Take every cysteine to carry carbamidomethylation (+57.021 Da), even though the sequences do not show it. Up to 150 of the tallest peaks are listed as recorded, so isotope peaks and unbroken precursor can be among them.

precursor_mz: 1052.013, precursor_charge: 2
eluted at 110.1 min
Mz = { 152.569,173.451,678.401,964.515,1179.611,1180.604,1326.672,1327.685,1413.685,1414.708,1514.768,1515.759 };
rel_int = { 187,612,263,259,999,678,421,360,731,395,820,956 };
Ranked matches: {"LCDSLTSFSQNATLYLNR": "90%"}
Mods: only the fixed ones; Protein: Gem-associated protein 4 (GEMIN4, P57678); Protein's organism: Homo sapiens; Precursor neutral mass: 2102.011 Da; Stretches of unproven order: L1-L5, S9-Q10, N11-T13, L14-R18
Peak identities:
* 1179.611 = y10
* 1515.759 = y13 isotope
* 1514.768 = y13
* 1413.685 = y12
* 1180.604 = y10 isotope
* 1326.672 = y11
* 1327.685 = y11 isotope
* 678.401 = y5
* 964.515 = y8

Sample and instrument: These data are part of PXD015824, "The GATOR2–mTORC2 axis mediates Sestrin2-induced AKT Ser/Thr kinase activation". The sample comes from Homo sapiens. Sample conditions: strain: HepG2; material: cell lysate; extract: anti-Flag pull-down; time: 24 h after adenovirus. Enzyme: trypsin. Acquisition: HCD on Orbitrap Fusion.